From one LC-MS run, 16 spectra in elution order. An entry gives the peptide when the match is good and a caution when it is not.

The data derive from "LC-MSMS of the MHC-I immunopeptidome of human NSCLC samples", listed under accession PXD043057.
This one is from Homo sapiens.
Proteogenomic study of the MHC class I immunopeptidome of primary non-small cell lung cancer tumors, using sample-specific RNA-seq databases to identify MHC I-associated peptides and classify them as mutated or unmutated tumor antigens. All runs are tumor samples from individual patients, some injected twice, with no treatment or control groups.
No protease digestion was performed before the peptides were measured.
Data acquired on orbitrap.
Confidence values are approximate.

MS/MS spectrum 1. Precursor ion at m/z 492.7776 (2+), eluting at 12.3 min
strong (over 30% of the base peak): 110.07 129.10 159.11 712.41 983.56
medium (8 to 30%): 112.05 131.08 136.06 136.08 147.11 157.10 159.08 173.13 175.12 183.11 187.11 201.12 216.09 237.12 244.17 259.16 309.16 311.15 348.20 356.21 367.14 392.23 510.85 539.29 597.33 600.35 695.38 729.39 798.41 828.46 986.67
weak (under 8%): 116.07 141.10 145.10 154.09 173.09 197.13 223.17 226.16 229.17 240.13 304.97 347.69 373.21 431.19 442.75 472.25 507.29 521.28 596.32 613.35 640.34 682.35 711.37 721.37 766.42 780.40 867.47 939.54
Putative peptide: GVVEKNNPK
Confidence: 99%
Intensity explained: 24%; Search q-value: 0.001
Fragment annotation: 129.10 a2+ | 729.39 y6+ | 828.46 y7+ | 147.11 y1+ | 244.17 y2+ | 157.10 b2+ | 600.35 y5+ | 226.16 y2-H2O+ | 711.37 y6-H2O+ | 472.25 y4+

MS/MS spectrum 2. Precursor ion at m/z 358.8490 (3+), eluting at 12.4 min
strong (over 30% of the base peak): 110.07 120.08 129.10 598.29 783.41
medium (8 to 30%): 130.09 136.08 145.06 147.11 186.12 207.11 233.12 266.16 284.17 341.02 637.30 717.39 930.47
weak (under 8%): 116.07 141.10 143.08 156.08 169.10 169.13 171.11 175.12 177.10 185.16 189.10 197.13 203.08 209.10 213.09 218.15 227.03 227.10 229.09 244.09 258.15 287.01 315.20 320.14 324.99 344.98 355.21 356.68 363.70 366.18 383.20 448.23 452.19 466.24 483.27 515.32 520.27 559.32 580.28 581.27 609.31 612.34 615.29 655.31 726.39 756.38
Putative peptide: GSFGKDQAHK
Confidence: 99%
Intensity explained: 69%; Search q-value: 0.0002
Fragment annotation: 129.10 y1-H2O+ | 120.08 Imm-F | 110.07 Imm-H | 783.41 y7+ | 598.29 y5+ | 130.09 y1-NH3+ | 147.11 y1+ | 930.47 y8+ | 284.17 y2+ | 186.12 internal-GK | 145.06 b2+ | 266.16 y2-H2O+ | 209.10 internal-AH | 580.28 y5-H2O+ | 452.19 internal-DQAH | 483.27 y4+ | 466.24 y4-NH3+ | 383.20 y7-H2O++ | 363.70 y6++ | 581.27 y5-NH3+ | 244.09 internal-DQ | 355.21 y3+ | 726.39 y6+

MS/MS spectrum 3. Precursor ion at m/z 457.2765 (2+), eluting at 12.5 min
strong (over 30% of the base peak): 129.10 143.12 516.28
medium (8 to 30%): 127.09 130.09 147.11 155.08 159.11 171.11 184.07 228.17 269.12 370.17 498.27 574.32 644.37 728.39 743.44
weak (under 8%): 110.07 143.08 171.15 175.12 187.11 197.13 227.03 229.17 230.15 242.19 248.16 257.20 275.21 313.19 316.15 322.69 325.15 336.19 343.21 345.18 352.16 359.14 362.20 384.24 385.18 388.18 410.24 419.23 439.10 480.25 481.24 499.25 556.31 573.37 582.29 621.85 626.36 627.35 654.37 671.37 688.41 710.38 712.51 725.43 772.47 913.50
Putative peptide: AVVKPGNTK
Confidence: 99%
Intensity explained: 69%; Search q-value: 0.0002
Fragment annotation: 516.28 y5+ | 129.10 y1-H2O+ | 143.12 a2+ | 644.37 y6+ | 171.11 b2+ | 743.44 y7+ | 498.27 y5-H2O+ | 155.08 internal-PG | 228.17 internal-VK | 127.09 internal-PG-CO | 269.12 internal-PGN | 147.11 y1+ | 130.09 y1-NH3+ | 370.17 internal-PGNT | 419.23 y4+ | 248.16 y2+ | 626.36 y6-H2O+ | 362.20 y3+ | 322.69 y6++ | 499.25 y5-NH3+ | 242.19 a3+ | 345.18 y3-NH3+ | 725.43 y7-H2O+ | 230.15 y2-H2O+ | 627.35 y6-NH3+

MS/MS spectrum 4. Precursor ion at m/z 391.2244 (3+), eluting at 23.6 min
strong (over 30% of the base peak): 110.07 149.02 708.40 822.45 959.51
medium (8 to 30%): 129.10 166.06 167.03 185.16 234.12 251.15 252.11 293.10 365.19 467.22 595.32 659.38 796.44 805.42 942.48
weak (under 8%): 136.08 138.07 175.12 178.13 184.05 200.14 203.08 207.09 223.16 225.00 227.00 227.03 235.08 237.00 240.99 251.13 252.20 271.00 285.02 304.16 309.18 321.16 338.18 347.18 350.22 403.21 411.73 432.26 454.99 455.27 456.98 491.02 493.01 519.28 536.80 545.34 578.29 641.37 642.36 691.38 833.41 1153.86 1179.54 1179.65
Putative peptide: VLHNLKERY
Confidence: 99%
Intensity explained: 58%; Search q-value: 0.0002
Fragment annotation: 822.45 y6+ | 110.07 Imm-H | 959.51 y7+ | 708.40 y5+ | 251.15 internal-LH | 805.42 y6-NH3+ | 595.32 y4+ | 942.48 y7-NH3+ | 252.11 internal-HN | 185.16 a2+ | 467.22 y3+ | 365.19 internal-LHN | 536.80 y8++ | 223.16 internal-LH-CO | 338.18 y2+ | 578.29 y4-NH3+ | 136.08 Imm-Y | 691.38 y5-NH3+ | 411.73 y6++ | 403.21 y6-NH3++ | 350.22 b3+ | 321.16 y2-NH3+

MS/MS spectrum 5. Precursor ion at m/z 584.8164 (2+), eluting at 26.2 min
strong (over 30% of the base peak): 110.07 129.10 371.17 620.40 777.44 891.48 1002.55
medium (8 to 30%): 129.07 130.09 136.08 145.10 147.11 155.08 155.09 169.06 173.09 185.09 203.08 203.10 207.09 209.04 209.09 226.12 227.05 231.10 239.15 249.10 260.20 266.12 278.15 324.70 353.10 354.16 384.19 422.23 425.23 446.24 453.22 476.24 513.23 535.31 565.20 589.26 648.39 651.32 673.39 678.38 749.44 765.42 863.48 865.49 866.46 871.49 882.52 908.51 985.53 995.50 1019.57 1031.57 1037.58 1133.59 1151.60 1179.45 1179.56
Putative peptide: HQRLLENKM
Confidence: 99%
Intensity explained: 37%; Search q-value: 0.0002
Fragment annotation: 110.07 Imm-H | 777.44 b6+ | 891.48 b7+ | 620.40 a5+ | 1002.55 b8-NH3+ | 1031.57 y8+ | 749.44 a6+ | 535.31 b4+ | 1019.57 b8+ | 648.39 b5+ | 422.23 b3+ | 249.10 b2-NH3+ | 266.12 b2+ | 863.48 a7+ | 446.24 b7++ | 278.15 y2+ | 324.70 b5++
Looks chimeric with: ATETSGPTYIK (2+, m/z 584.30): 147.11 y1+ | 173.09 b2+ | 260.20 y2+ | 678.38 y6+ | 765.42 y7+ | 866.46 y8+ | 995.50 y9+

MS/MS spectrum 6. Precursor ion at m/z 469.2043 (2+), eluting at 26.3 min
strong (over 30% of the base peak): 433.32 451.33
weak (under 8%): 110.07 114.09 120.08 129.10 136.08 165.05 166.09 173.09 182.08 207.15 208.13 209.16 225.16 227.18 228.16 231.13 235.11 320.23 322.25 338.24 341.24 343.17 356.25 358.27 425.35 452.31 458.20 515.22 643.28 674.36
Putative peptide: RADDGAGEF
Confidence: 90%
Intensity explained: 7%; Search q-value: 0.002
Fragment annotation: 120.08 Imm-F | 458.20 b4+ | 166.09 y1+ | 643.28 b7+ | 343.17 b3+ | 515.22 b5+

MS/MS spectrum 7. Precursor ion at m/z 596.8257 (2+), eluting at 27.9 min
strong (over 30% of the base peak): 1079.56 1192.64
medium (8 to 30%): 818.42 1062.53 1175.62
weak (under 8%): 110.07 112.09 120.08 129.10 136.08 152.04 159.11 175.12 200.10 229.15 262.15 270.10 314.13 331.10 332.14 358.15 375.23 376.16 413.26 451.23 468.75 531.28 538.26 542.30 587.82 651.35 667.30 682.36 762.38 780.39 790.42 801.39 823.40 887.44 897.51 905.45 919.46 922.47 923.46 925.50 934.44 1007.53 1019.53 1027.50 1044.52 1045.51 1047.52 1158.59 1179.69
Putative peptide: KQREFESRL
Confidence: 99%
Intensity explained: 47%; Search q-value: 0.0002
Fragment annotation: 1192.64 precursor+ | 818.42 b6+ | 375.23 y3+ | 1047.52 y8-NH3+ | 1044.52 b8-NH3+ | 531.28 b8++ | 780.39 y6+ | 919.46 y7-NH3+ | 790.42 a6+ | 651.35 y5+ | 120.08 Imm-F | 112.09 Imm-R-NH3 | 762.38 y6-H2O+ | 587.82 precursor-H2O++ | 801.39 b6-NH3+ | 413.26 b3+ | 468.75 y7++ | 542.30 b4+ | 887.44 b7-H2O+ | 905.45 b7+

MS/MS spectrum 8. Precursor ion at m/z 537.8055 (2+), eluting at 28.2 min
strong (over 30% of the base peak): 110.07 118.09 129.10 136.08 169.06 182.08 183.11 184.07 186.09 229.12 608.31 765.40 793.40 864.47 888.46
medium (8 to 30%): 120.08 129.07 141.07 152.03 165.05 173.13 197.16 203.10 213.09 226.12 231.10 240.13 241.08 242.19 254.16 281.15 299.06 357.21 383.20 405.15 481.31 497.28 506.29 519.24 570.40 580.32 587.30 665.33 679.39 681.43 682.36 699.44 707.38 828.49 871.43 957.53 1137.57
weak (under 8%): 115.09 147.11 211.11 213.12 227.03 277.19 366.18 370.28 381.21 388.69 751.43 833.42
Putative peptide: KIKEVTEEV
Confidence: 90%
Intensity explained: 14%; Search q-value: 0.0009
Fragment annotation: 229.12 y2-H2O+ | 118.09 y1+ | 828.49 b7+ | 957.53 b8+ | 681.43 b6-H2O+ | 481.31 b4-H2O+ | 699.44 b6+ | 242.19 b2+ | 833.42 y7+ | 370.28 b3+

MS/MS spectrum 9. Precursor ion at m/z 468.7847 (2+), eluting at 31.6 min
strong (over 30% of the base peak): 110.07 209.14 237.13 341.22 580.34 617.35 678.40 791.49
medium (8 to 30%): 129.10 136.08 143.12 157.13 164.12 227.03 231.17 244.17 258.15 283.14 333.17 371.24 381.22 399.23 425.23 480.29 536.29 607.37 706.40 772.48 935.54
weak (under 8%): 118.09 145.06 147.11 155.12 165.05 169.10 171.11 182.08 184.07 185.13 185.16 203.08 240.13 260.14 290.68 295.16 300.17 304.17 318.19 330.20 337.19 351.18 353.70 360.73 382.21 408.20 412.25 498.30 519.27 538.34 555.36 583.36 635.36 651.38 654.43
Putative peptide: HVNGKVALV
Confidence: 99%
Intensity explained: 45%; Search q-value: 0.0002
Fragment annotation: 110.07 Imm-H | 209.14 a2+ | 237.13 b2+ | 617.35 b6-H2O+ | 678.40 a7+ | 536.29 b5+ | 607.37 a6+ | 706.40 b7+ | 231.17 y2+ | 399.23 internal-VNGK | 333.17 b3-H2O+ | 353.70 b7++ | 300.17 internal-NGK | 260.14 b5-NH3++ | 118.09 y1+ | 635.36 b6+ | 318.19 b6++ | 351.18 b3+ | 519.27 b5-NH3+ | 408.20 b4+

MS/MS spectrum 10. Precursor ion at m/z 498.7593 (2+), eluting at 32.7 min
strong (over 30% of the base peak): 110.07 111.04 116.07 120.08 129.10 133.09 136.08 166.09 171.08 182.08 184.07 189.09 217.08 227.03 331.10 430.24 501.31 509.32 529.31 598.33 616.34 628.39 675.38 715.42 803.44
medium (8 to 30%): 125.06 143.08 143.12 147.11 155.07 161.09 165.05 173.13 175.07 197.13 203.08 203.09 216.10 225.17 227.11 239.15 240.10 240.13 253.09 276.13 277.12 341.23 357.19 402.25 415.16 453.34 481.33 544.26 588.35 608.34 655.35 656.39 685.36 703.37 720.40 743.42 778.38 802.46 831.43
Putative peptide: RVSSVSSQF
Confidence: 99%
Intensity explained: 31%; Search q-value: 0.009
Fragment annotation: 120.08 Imm-F | 430.24 b4+ | 529.31 b5+ | 166.09 y1+ | 616.34 b6+ | 501.31 a5+ | 803.44 a8+ | 598.33 b6-H2O+ | 675.38 a7+ | 588.35 a6+ | 276.13 y2-H2O+ | 703.37 b7+ | 239.15 b2-NH3+ | 831.43 b8+ | 277.12 y2-NH3+ | 685.36 b7-H2O+ | 402.25 a4+

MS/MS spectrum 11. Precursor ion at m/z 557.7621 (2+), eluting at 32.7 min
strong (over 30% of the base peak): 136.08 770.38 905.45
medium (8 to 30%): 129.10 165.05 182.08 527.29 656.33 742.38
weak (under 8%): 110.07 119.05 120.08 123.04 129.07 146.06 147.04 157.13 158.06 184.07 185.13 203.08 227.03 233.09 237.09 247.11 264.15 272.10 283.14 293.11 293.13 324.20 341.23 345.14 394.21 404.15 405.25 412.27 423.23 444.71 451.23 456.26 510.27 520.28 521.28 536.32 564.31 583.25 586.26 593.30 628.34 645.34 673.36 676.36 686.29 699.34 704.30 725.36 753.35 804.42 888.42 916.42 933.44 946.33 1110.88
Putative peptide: ALRADENYY
Confidence: 99%
Intensity explained: 71%; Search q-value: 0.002
Fragment annotation: 136.08 Imm-Y | 770.38 b7+ | 905.45 a8+ | 527.29 b5+ | 182.08 y1+ | 656.33 b6+ | 742.38 a7+ | 157.13 a2+ | 341.23 b3+ | 628.34 a6+ | 753.35 b7-NH3+ | 933.44 b8+ | 345.14 y2+ | 324.20 b3-NH3+ | 456.26 internal-LRAD | 510.27 b5-NH3+ | 916.42 b8-NH3+ | 412.27 b4+ | 185.13 b2+ | 264.15 b5++

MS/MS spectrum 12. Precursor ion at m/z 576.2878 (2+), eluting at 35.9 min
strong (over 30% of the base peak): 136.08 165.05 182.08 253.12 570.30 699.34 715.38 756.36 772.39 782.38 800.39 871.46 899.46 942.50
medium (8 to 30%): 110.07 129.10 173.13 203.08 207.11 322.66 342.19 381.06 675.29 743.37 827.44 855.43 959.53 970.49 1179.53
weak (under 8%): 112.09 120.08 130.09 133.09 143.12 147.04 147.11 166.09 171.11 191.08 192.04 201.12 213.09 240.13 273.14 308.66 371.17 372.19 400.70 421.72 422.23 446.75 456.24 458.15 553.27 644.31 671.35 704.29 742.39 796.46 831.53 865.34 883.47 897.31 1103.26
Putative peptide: GQRLDETVAY
Confidence: 99%
Intensity explained: 64%; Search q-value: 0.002
Fragment annotation: 800.39 b7+ | 871.46 a8+ | 182.08 y1+ | 782.38 b7-H2O+ | 136.08 Imm-Y | 570.30 b5+ | 699.34 b6+ | 772.39 a7+ | 899.46 b8+ | 942.50 a9+ | 253.12 y2+ | 970.49 b9+ | 342.19 b3+ | 173.13 internal-TV-CO | 671.35 a6+ | 143.12 internal-VA-CO | 201.12 internal-TV | 400.70 b7++ | 171.11 internal-VA | 112.09 Imm-R-NH3 | 553.27 b5-NH3+

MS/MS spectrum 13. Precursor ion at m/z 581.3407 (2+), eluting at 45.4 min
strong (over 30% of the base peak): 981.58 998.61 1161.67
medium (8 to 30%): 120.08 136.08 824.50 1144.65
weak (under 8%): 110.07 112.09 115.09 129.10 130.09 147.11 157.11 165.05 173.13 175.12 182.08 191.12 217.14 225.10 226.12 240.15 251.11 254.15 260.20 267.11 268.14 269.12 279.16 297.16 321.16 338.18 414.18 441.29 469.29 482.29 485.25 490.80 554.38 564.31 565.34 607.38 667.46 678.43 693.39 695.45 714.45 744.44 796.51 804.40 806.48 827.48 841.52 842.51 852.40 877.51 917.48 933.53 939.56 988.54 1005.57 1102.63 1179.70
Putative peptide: RQALLIERY
Confidence: 99%
Intensity explained: 39%; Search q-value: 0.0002
Fragment annotation: 1161.67 precursor+ | 824.50 b7+ | 136.08 Imm-Y | 1005.57 y8+ | 182.08 y1+ | 877.51 y7+ | 667.46 a6+ | 695.45 b6+ | 796.51 a7+ | 806.48 y6+ | 321.16 y2-NH3+ | 338.18 y2+ | 469.29 b4+ | 112.09 Imm-R-NH3 | 565.34 b5-NH3+ | 693.39 y5+ | 678.43 b6-NH3+ | 490.80 b8++ | 988.54 y8-NH3+ | 268.14 b2-NH3+ | 441.29 a4+ | 482.29 b8-NH3++

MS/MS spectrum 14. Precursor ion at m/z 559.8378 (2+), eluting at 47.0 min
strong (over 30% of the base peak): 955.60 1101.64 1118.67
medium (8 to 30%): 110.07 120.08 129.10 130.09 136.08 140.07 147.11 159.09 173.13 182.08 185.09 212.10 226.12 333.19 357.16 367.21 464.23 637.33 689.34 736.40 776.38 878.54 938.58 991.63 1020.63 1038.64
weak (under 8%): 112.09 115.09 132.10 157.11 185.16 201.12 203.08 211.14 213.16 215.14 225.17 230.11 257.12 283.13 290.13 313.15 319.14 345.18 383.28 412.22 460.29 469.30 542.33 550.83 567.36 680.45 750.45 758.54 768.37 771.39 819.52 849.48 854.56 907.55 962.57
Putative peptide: RLIPSLRTY
Confidence: 90%
Intensity explained: 27%; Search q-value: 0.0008
Fragment annotation: 1118.67 precursor+ | 136.08 Imm-Y | 736.40 y6+ | 182.08 y1+ | 849.48 y7+ | 383.28 b3+ | 567.36 b5+ | 962.57 y8+ | 819.52 b7-NH3+ | 112.09 Imm-R-NH3 | 680.45 b6+ | 469.30 b8++ | 550.83 precursor-H2O++ | 283.13 y2+

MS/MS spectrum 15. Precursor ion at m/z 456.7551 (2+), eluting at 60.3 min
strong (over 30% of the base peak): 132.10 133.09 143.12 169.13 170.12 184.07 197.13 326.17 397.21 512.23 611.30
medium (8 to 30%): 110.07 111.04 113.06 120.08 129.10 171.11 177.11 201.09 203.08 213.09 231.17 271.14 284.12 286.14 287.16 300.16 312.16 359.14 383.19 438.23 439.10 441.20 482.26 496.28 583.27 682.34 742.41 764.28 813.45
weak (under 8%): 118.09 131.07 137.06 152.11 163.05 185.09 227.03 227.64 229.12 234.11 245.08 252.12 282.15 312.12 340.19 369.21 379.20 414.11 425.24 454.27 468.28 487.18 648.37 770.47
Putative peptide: VADPVEAVL
Confidence: 98%
Intensity explained: 41%; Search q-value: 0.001
Fragment annotation: 132.10 y1+ | 397.21 internal-PVEA | 326.17 internal-PVE | 611.30 b6+ | 143.12 a2+ | 286.14 b3+ | 496.28 internal-PVEAV | 482.26 b5+ | 383.19 b4+ | 231.17 y2+ | 171.11 b2+ | 682.34 b7+ | 300.16 internal-VEA | 312.16 internal-DPV | 441.20 internal-DPVE | 284.12 internal-ADP | 282.15 internal-VEA-H2O | 454.27 a5+

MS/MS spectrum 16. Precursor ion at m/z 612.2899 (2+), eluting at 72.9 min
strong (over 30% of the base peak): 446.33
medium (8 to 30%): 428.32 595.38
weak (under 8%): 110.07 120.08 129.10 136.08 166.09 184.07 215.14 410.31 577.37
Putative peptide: IEWTHIDYF
Confidence: 60%
Could also be: something else (prob. 40%)
Fragment annotation: 120.08 Imm-F | 136.08 Imm-Y | 110.07 Imm-H | 166.09 y1+ | 215.14 a2+